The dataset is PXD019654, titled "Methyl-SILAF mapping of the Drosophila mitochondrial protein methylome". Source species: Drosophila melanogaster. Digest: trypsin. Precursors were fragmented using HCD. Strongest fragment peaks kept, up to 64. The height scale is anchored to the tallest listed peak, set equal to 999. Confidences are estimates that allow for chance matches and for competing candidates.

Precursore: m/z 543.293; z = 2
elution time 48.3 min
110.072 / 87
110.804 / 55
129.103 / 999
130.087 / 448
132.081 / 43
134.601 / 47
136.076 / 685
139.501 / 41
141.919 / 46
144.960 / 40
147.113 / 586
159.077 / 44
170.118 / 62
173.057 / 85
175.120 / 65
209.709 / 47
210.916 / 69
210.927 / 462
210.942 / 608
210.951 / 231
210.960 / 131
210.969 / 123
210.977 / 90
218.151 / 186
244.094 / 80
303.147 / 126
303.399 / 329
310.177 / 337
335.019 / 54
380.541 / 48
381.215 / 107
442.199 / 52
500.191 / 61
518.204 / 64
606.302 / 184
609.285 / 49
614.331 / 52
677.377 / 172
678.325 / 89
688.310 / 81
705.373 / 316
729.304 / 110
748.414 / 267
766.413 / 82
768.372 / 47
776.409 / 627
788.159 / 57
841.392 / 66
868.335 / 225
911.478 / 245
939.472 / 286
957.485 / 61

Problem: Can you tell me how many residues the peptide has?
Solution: A total of 9 residues.

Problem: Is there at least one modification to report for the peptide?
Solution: No modification to report.

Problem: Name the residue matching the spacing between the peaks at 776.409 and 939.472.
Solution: Observed 163.063, residue mass 163.063, matched to tyrosine (Y).

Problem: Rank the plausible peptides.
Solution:
1. YRTGQVAYK (prob. 99%)

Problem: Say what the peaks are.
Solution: 147.113 y1 | 310.177 y2 | 381.215 y3 | 766.413 y7 | 606.302 b5 | 705.373 b6 | 776.409 b7 | 939.472 b8 | 129.103 y1-H2O | 130.087 y1-NH3 | 303.147 b2-NH3 | 677.377 a6 | 748.414 a7 | 911.478 a8 | 159.077 internal-TG | 136.076 imm. Y

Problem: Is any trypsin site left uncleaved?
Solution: Count: 1. Location: after R2.

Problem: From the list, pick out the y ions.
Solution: y1, y2, y3 and y7.

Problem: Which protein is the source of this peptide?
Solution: NADH dehydrogenase [ubiquinone] 1 beta subcomplex subunit 4 (ND-B15, Q6IDF5), residues 98 to 106.

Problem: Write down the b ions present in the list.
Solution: b5, b6, b7 and b8.